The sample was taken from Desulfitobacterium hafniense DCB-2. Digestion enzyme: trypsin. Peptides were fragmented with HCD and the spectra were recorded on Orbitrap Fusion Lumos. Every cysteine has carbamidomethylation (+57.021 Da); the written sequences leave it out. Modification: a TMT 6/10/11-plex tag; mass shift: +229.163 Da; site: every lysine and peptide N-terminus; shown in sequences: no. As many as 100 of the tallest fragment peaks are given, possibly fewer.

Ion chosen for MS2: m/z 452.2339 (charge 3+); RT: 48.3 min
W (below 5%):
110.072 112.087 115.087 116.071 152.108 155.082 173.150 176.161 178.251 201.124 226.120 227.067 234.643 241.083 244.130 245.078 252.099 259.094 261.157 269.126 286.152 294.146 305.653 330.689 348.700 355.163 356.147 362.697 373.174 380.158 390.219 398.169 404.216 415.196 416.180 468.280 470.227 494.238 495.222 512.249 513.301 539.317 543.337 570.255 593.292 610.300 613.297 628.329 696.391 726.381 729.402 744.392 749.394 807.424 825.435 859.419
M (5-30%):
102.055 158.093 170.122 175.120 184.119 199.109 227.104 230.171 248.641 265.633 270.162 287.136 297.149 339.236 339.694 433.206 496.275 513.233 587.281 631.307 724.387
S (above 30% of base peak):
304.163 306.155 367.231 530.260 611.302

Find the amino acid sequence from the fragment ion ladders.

The precursor at m/z 452.2339, charge 3+, has a neutral mass of 1353.680 Da.

Take water plus a proton (19.018) as the start and read the y series from the C-terminus:
y1 175.120: +156.102 = R
y2 304.163: +129.043 = E
y3 433.206: +129.043 = E
y4 530.260: +97.054 = P
y5 631.307: +101.047 = T
y6 744.392: +113.085 = L/I
y7 859.419: +115.027 = D
Whole peptide (MH+) minus the last y ion: 495.27 = perhaps E + H, after taking off the terminal +229.16 (order unknown)

b series read N-terminus first; origin at a proton (1.007):
b1 367.231: +366.224 = H with the terminal +229.16
b2 496.275: +129.044 = E
b3 611.302: +115.027 = D
b4 724.387: +113.085 = L/I
b5 825.435: +101.048 = T

With a calculated mass of 1353.673 Da, HEDLTPEER is the matched peptide. Note that the steps do not separate L from I.

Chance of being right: 99%
Assignments: y1 +R 175.120, y2 +E 304.163, y3 +E 433.206, y4 +P 530.260, y4^2 265.633, y5 +T 631.307, y6 +L 744.392, y7 +D 859.419, b1 +H 367.231, b1^2 184.119, b2 +E 496.275, b2^2 248.641, b3 +D 611.302, b3^2 306.155, b4 +L 724.387, b4^2 362.697, b5 +T 825.435, y1-NH3 158.093, y2-H2O 286.152, y2-NH3 287.136, y3-H2O 415.196, y3-NH3 416.180, y4-H2O 512.249, y4-NH3 513.233, y5-H2O 613.297, y6-H2O 726.381, b3-H2O 593.292, b3-H2O^2 297.149, b5-H2O 807.424, b5-H2O^2 404.216, a1 339.236, a2 468.280, a4 696.391, internal-TP 199.109, internal-ED-H2O 227.067, internal-PE 227.104, internal-EE-H2O 241.083, internal-ED 245.078, internal-EE 259.094, internal-PEE 356.147, E immonium 102.055, H immonium 110.072, R-NH3 immonium 112.087, tag ion 230.171